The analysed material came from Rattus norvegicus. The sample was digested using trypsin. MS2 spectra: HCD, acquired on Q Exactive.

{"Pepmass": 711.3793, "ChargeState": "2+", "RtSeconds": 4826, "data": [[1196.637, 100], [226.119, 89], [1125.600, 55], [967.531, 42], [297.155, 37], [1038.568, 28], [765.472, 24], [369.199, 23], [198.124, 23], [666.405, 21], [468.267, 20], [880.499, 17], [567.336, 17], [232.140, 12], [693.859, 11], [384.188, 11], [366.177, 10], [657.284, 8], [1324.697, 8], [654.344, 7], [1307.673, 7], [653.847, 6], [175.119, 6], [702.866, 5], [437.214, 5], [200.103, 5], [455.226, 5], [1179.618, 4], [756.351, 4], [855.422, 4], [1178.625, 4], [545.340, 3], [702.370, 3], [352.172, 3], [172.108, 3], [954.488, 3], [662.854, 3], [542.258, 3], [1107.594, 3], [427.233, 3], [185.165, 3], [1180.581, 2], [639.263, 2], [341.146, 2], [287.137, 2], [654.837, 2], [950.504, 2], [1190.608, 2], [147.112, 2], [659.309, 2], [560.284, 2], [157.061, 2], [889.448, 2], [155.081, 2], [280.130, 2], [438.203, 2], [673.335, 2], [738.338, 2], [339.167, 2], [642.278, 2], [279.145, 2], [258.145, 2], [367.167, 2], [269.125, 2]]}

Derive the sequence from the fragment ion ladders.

Precursor record: m/z 711.3793 | charge 2+ | neutral mass 1420.744 Da.

The y ions, taken from the C-terminus, build up from water plus a proton (19.018):
y1 175.119: +156.101 = R
y2 232.140: +57.021 = G
y3 369.199: +137.059 = H
y4 468.267: +99.068 = V
y5 567.336: +99.069 = V
y6 666.405: +99.069 = V
y7 765.472: +99.067 = V
y8 880.499: +115.027 = D
y9 967.531: +87.032 = S
y10 1038.568: +71.037 = A
y11 1125.600: +87.032 = S
y12 1196.637: +71.037 = A
y13 1324.697: +128.060 = Q
From the last y ion to the whole peptide (MH+): 97.05 = P

b ladder as read from the N-terminus, with a proton (1.007) as the base:
b2 226.119: +225.112 = maybe P + Q; order not shown
b3 297.155: +71.036 = A
b4 384.188: +87.033 = S
b5 455.226: +71.038 = A
b6 542.258: +87.032 = S
b7 657.284: +115.026 = D
b8 756.351: +99.067 = V
b9 855.422: +99.071 = V
b10 954.488: +99.066 = V
b12 1190.608: +236.120 = maybe H + V; order not shown
From the final b ion to the full peptide (MH+, water subtracted): 213.13 = maybe G + R; order not shown

With a calculated mass of 1420.742 Da, PQASASDVVVVHGR is the matched peptide.

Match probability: 0.99
Peak labels:
175.119: y_1
232.140: y_2
369.199: y_3
468.267: y_4
567.336: y_5
666.405: y_6
765.472: y_7
880.499: y_8
967.531: y_9
1038.568: y_10
1125.600: y_11
1196.637: y_12
1324.697: y_13
662.854: y_13^2
226.119: b_2
297.155: b_3
384.188: b_4
455.226: b_5
542.258: b_6
657.284: b_7
756.351: b_8
855.422: b_9
954.488: b_10
1190.608: b_12
352.172: y_3-NH3
950.504: y_9-NH3
1107.594: y_11-H2O
1178.625: y_12-H2O
1179.618: y_12-NH3
1307.673: y_13-NH3
653.847: y_13-H2O^2
654.344: y_13-NH3^2
279.145: b_3-H2O
280.130: b_3-NH3
366.177: b_4-H2O
437.214: b_5-H2O
438.203: b_5-NH3
738.338: b_8-H2O
198.124: a_2
427.233: a_5
702.370: prec-H2O^2
702.866: prec-NH3^2
172.108: int(QA-CO)
200.103: int(QA)
269.125: int(QAS-H2O)
287.137: int(QAS)